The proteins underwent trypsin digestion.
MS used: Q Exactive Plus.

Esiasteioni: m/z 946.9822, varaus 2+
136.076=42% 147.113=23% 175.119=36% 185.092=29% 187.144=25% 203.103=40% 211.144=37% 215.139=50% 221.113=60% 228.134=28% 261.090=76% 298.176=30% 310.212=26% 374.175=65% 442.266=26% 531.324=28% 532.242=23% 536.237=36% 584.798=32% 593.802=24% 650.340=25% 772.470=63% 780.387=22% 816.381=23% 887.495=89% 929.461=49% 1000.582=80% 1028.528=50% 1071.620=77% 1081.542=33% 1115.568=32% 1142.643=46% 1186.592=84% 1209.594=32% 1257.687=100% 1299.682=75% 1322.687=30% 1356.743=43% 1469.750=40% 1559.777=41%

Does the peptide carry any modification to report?
Yes (deamidation on N6).

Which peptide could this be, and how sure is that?
ALKESN(+0.98)GDIVSAIMELTT
Confidence: fairly confident, 90%
Runners-up: nothing close

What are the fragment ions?
y2 +TT 221.11 | b4 442.27 | b8 816.38 | b9 +I 929.46 | b10 +V 1028.53 | b11 +S 1115.57 | b12 +A 1186.59 | b12++ 593.80 | b13 +I 1299.68 | b13++ 650.34 | b15 +ME 1559.78 | b15++ 780.39 | y2-H2O 203.10 | b12-H2O++ 584.80 | internal IME 374.18

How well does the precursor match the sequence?
By calculation the m/z is 946.9797, which means an error of +2.6 ppm.

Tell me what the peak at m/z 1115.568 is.
The ion observed at m/z 1115.568 is b11. It represents the first 11 residues (ALKESNGDIVS), charge 1+.